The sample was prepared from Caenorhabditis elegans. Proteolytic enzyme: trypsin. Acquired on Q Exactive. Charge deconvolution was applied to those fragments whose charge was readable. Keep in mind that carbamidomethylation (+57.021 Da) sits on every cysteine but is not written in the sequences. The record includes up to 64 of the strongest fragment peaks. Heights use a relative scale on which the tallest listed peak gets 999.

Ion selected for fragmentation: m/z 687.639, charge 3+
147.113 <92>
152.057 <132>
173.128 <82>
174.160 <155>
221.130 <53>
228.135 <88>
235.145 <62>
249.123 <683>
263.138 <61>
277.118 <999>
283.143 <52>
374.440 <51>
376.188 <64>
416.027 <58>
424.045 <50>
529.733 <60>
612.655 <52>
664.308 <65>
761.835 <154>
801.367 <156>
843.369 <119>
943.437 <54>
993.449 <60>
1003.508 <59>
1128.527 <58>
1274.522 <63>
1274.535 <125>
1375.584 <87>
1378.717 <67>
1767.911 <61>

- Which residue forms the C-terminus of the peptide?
  Residue: arginine (R).

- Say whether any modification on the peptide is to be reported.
  No, none to report.

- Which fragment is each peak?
    664.308 y5
  801.367 y6 +H
  943.437 y8 +AA
  529.733 y9++ +D
  1274.535 y11 +TD
  1375.584 y12 +T
  761.835 y13++ +F
  843.369 y14++ +Y
  277.118 b2 +FE
  376.188 b3 +V
  249.123 a2
  235.145 internal-VY-CO
  263.138 internal-VY

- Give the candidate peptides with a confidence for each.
  FEVYFTTDDAAHETCVR [0.99]

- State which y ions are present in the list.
  y5, y6, y8, y9, y11, y12, y13 and y14.

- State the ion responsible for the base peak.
  The signal at m/z 277.118 corresponds to b2, namely the first 2 residues (FE), charge 1+.

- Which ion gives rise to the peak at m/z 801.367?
  m/z 801.367 is due to y6, that is, the last 6 residues (HETCVR), charge 1+.

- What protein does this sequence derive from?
  DNA replication licensing factor MCM7 (mcm-7, O16297), residues 147 to 163.